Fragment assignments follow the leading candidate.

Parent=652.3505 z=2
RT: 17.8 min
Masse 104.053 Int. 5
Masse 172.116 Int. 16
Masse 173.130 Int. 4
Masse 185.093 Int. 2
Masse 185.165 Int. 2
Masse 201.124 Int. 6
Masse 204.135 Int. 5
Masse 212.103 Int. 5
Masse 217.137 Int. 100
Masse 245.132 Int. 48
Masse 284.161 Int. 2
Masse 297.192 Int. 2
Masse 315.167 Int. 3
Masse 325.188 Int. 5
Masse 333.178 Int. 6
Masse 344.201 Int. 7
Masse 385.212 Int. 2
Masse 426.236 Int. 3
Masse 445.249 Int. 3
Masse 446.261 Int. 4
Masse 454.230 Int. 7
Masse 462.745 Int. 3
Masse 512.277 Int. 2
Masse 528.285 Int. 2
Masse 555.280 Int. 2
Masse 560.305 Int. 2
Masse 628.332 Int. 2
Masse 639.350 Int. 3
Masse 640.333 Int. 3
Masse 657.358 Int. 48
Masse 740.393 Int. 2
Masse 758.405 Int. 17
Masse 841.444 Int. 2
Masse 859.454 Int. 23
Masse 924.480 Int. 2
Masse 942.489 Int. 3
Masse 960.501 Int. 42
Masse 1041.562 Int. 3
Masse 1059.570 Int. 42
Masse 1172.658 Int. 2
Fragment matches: y2 = 204.135, y3 = 333.178, y4 = 446.261, y5 = 560.305, y6 = 657.358, y7 = 758.405, y8 = 859.454, y9 = 960.501, y10 = 1059.570, y11 = 1172.658, b2 = 245.132, b3 = 344.201, b4 = 445.249, y3-H2O = 315.167, y6-H2O = 639.350, y6-NH3 = 640.333, y7-H2O = 740.393, y8-H2O = 841.444, y9-H2O = 942.489, y10-H2O = 1041.562, b5-H2O = 528.285, a2 = 217.137, int. VT-CO = 173.130, int. VT = 201.124, int. PN = 212.103, int. PNI = 325.188, int. TPNI = 426.236, int. PNIE = 454.230, immonium M = 104.053
Leading candidate: MIVTTTPNIEGK
Estimated confidence: 0.99
Competing matches: n/a
Mods: none
Formula: C56H98N14O19S
Monoisotopic mass: 1302.6853 Da
Mass error: +0.9 ppm
Bonds covered: 10 of 11
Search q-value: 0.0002
Protein match: UPF0145 protein VC_A0951 (VC_A0951, Q9KKZ9)
Protein positions: 1-12
Order not shown by the fragments: G11-K12

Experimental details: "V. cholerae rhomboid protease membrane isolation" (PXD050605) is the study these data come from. Species: Vibrio cholerae O1 biovar El Tor str. N16961. Conditions of this sample: strain: N16961; material: membrane fraction; fraction: gel band 10. Peptides were generated by digestion with trypsin. The experiment used Orbitrap Fusion Lumos as its mass spectrometer.